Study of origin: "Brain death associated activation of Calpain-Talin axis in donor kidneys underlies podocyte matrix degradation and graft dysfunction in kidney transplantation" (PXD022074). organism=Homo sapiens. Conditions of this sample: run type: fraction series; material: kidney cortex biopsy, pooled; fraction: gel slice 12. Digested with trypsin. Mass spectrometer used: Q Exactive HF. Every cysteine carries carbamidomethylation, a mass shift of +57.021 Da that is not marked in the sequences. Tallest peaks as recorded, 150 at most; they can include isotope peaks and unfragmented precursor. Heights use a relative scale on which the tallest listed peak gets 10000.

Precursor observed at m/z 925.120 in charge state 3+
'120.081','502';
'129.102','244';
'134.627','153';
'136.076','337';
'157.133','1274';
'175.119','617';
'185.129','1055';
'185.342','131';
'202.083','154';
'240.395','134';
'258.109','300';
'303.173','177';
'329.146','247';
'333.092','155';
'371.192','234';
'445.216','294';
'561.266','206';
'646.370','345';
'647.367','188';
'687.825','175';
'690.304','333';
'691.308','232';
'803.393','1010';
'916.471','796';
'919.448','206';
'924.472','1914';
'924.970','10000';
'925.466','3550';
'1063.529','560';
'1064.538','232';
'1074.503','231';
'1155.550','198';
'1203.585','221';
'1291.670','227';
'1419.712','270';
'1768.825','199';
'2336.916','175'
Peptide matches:
1. ALLDAAAFYCEKEN(deam)LFILEEEQR 85%
2. anything else 15%
Formula: C124H189N29O41S
Matched intensity: 32%
Bond coverage: 11 of 22
Protein match: Formimidoyltransferase-cyclodeaminase (FTCD, O95954)
Neutral mass: 2772.338 Da
Order not fixed by the main ion series: A1-L2, L3-A7, F8-Y9, C10-E13, N14-L15
Peak labels: 120.081 immonium F, 136.076 immonium Y, 157.133 a2+, 175.119 y1+, 185.129 b2+, 258.109 internal EQ, 303.173 y2+, 329.146 internal DAAA, 371.192 internal LDAA, 561.266 y4+, 690.304 y5+, 691.308 y5+ isotope, 803.393 y6+, 916.471 y7+, 919.448 y14++, 1063.529 y8+, 1064.538 y8+ isotope, 1074.503 y16++, 1291.670 y10+